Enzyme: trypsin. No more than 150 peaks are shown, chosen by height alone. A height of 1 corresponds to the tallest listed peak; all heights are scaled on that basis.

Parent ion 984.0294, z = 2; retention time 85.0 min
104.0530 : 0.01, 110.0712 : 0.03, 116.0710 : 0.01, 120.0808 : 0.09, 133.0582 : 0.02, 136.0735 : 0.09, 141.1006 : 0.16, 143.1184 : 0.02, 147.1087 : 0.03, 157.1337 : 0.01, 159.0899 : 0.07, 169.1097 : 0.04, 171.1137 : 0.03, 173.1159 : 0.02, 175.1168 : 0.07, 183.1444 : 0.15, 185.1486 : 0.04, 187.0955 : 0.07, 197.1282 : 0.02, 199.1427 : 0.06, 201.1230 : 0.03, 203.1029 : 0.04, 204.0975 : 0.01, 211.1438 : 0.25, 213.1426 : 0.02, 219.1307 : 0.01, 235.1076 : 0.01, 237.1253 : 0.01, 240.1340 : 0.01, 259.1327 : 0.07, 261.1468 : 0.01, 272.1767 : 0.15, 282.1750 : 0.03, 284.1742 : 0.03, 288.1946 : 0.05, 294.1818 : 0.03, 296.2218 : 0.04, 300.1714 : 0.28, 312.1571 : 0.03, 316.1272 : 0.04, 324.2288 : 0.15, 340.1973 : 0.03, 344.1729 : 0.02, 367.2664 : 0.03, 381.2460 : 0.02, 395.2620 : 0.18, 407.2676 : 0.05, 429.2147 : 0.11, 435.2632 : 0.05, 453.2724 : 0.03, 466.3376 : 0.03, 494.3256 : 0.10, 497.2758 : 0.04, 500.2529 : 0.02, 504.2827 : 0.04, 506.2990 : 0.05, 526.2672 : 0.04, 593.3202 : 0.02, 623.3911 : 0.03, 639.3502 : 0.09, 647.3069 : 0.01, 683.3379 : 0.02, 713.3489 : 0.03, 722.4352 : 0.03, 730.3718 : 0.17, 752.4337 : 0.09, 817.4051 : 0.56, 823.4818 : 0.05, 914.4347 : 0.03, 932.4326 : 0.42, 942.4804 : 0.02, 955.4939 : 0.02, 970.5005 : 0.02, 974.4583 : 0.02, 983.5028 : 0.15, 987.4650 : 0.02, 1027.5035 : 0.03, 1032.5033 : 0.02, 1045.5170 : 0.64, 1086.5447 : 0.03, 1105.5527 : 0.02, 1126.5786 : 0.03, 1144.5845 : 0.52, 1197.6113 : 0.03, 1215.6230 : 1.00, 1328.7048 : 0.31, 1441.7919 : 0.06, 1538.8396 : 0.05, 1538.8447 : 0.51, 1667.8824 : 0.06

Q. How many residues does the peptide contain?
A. 17 amino acid residues.

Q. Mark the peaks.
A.
- y1 +R, 175.1168
- y4 +SEL, 504.2827
- y6 +PE, 730.3718
- y7 +S, 817.4051
- y8 +D, 932.4326
- y9 +L, 1045.5170
- y10 +V, 1144.5845
- y11 +A, 1215.6230
- y12 +I, 1328.7048
- y13 +L, 1441.7919
- y14 +P, 1538.8447
- y15 +E, 1667.8824
- b2 +LW, 300.1714
- b3 +E, 429.2147
- b4 +P, 526.2672
- b5 +L, 639.3502
- b6 +I, 752.4337
- y6-NH3, 713.3489
- y9-H2O, 1027.5035
- y10-H2O, 1126.5786
- y11-H2O, 1197.6113
- a2, 272.1767
- internal AV-CO, 143.1184
- internal AV, 171.1137
- internal PL, 211.1438
- internal WE, 316.1272
- internal PLI, 324.2288
- internal EPLI, 453.2724
- Imm-W, 159.0899

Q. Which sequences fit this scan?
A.
- LWEPLIAVLDSPESELR, probability 99%

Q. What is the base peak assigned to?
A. The peak at m/z 1215.6230 comes from y11, that is, the last 11 residues (AVLDSPESELR), charge 1+.

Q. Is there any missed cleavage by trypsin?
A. The peptide contains none.

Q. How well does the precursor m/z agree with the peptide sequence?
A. m/z (calc) = 984.0278; error = +1.6 ppm.